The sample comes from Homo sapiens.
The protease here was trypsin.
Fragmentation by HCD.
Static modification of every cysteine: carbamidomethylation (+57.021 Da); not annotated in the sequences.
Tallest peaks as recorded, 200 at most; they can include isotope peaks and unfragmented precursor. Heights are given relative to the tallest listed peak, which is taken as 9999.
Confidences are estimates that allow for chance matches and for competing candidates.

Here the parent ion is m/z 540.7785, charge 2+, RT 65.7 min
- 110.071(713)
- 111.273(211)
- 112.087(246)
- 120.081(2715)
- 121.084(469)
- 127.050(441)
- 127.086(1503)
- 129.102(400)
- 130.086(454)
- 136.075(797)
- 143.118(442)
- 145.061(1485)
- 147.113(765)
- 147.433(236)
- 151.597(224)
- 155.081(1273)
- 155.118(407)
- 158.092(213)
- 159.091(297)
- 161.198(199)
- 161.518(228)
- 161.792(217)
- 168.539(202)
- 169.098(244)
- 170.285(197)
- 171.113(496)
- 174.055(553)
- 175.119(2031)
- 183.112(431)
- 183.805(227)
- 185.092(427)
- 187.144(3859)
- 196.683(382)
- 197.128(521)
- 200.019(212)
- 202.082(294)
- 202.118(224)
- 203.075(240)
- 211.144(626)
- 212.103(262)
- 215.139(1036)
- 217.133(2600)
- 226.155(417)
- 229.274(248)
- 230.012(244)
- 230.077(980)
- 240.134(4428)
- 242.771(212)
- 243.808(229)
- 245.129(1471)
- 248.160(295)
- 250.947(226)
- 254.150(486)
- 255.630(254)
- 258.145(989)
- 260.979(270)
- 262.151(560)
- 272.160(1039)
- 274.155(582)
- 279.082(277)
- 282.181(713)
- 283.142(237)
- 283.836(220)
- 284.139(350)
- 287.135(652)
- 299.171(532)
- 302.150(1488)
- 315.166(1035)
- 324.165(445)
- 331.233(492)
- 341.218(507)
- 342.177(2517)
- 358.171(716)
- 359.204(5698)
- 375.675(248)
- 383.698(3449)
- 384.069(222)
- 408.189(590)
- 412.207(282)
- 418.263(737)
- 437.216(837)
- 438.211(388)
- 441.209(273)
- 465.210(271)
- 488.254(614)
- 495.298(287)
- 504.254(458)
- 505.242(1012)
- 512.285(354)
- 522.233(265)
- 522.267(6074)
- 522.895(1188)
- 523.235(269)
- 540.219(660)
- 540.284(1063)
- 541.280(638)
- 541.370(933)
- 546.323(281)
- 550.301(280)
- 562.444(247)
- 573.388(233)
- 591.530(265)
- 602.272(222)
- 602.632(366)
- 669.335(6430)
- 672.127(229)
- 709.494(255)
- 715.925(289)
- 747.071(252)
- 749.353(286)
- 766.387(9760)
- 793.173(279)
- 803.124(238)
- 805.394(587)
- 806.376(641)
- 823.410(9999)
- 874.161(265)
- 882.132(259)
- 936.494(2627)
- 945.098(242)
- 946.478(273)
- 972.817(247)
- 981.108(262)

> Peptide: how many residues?
9 residues in total.

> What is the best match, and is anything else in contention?
[Carbamyl]-TLGPFYPSR
Estimated confidence: firm

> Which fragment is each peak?
175.119 [y1], 262.151 [y2], 359.204 [y3], 522.267 [y4], 669.335 [y5], 766.387 [y6], 383.698 [y6++], 823.410 [y7], 412.207 [y7++], 936.494 [y8], 145.061 [b1], 258.145 [b2], 315.166 [b3], 158.092 [y1-NH3], 342.177 [y3-NH3], 504.254 [y4-H2O], 505.242 [y4-NH3], 805.394 [y7-H2O], 806.376 [y7-NH3], 240.134 [b2-H2O], 127.086 [int(GP-CO)], 143.118 [int(LG-CO)], 155.081 [int(GP)], 171.113 [int(LG)], 185.092 [int(PS)], 217.133 [int(PF-CO)], 245.129 [int(PF)], 302.150 [int(GPF)], 408.189 [int(PFY)], 465.210 [int(GPFY)], 112.087 [imm. R-NH3], 120.081 [imm. F], 136.075 [imm. Y], 121.084 [imm. F isotope]

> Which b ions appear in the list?
b1, b2 and b3.

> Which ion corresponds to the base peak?
m/z 823.410 is due to y7, that is, the last 7 residues (GPFYPSR), charge 1+.

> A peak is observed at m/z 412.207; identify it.
The peak at m/z 412.207 is y7++: the last 7 residues (GPFYPSR), charge 2+.